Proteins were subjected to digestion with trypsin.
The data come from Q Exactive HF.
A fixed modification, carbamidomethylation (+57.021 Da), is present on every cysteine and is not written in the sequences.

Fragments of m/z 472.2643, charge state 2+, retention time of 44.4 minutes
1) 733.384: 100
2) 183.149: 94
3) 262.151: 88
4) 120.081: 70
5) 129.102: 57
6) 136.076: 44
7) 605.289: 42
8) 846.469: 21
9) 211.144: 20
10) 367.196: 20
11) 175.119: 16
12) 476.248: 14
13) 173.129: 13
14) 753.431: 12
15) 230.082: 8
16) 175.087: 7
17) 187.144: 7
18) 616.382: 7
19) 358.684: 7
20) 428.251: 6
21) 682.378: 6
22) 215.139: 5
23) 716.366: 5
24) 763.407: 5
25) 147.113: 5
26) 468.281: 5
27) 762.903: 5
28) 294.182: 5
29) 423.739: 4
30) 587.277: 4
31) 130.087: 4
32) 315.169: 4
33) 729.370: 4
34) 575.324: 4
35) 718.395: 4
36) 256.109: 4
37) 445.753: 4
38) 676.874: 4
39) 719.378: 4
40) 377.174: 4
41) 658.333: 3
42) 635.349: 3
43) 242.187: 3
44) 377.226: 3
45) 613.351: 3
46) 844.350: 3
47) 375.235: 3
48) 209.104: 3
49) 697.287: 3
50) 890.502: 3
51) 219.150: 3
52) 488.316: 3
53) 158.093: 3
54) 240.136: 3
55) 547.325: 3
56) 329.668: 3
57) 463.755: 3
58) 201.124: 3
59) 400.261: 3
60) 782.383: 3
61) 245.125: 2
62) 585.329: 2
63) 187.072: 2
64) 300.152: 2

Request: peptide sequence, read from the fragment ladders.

The precursor is at m/z 472.2643, its charge is 2+, and its neutral mass is 942.514 Da.

y series, read from the C-terminus, starting from water plus a proton (19.018):
y1 175.119: +156.101 = R
y2 262.151: +87.032 = S
y3 377.174: +115.023 = D
y4 476.248: +99.074 = V
y5 605.289: +129.041 = E
y6 733.384: +128.095 = K
y7 846.469: +113.085 = L/I
From the final y ion to the full peptide (MH+): 97.05 = P

b ladder, starting at 1.007 for a proton, read from the N-terminus:
b2 211.144: +210.137 = a gap, perhaps L/I + P
b4 468.281: +257.137 = a gap, perhaps E + K, or R + T
b6 682.378: +214.097 = a gap, perhaps D + V
Difference between MH+ less water and the last b ion: 243.13 = a gap, perhaps D + K, or R + S

The sequence assigned to this spectrum is PIKEVDSR, and its computed mass is 942.513 Da. The ladders do not distinguish L from I.

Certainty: 99%
Annotated peaks: y6 = 733.384 | a2 = 183.149 | y2 = 262.151 | y5 = 605.289 | y7 = 846.469 | b2 = 211.144 | y6(2+) = 367.196 | y1 = 175.119 | y4 = 476.248 | y6-NH3(2+) = 358.684 | b6 = 682.378 | b4 = 468.281 | y7(2+) = 423.739 | y5-H2O = 587.277 | y3 = 377.174 | internal IK = 242.187 | y1-NH3 = 158.093 | parent-NH3(2+) = 463.755 | y2-NH3 = 245.125